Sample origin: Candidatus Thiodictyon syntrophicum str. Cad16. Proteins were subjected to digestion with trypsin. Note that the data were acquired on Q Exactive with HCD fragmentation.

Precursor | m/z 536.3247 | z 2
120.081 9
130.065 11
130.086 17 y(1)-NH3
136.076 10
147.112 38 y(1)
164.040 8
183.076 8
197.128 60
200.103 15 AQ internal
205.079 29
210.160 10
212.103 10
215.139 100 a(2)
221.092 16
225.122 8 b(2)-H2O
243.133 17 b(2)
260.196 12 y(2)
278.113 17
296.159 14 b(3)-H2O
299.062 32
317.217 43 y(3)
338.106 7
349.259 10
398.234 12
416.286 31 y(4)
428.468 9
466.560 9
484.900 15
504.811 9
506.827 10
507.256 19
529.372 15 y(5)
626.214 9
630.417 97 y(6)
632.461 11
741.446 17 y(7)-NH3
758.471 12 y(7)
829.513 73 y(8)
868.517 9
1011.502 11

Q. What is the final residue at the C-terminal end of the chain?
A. Lysine (K).

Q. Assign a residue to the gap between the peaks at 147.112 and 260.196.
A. The residue matching the gap of 113.084 is leucine or isoleucine (L/I), residue mass 113.084.

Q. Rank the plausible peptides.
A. ELAQTLVGIK (confidence 0.99)

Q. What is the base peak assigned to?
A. Ion: a(2). m/z: 215.139. Corresponds to the first 2 residues (EL), charge 1+, minus CO.

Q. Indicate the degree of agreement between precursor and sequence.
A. Taking 536.3241 as the calculated m/z, the error equals +1.2 ppm.